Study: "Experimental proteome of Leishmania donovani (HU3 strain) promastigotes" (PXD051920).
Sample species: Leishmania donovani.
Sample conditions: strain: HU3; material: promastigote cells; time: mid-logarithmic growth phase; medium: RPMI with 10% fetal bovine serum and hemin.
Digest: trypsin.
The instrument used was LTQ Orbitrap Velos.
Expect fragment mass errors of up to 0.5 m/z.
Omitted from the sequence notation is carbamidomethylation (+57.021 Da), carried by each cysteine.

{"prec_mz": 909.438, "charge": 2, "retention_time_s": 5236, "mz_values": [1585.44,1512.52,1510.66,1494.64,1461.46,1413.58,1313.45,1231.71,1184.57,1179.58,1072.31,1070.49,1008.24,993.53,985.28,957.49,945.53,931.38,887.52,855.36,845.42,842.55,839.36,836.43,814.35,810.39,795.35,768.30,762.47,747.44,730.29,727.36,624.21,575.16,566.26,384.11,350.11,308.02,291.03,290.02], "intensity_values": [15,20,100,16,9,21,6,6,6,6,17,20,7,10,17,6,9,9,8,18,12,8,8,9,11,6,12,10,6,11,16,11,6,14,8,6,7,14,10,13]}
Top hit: GIHPTQISESFNECAK
Assignment confidence: 90%
Monoisotopic mass: 1816.8414 Da; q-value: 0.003; Stretches of unproven order: G1-H3, T5-Q6, S8-E9, F11-A15
Ions assigned: 768.30 y6, 855.36 y7, 1184.57 y10, 1413.58 y12, 1510.66 y13, 308.02 b3, 747.44 b7, 836.43 b15^2, 290.02 b3-H2O, 730.29 b7-NH3, 945.53 b9-H2O, 1179.58 b11-H2O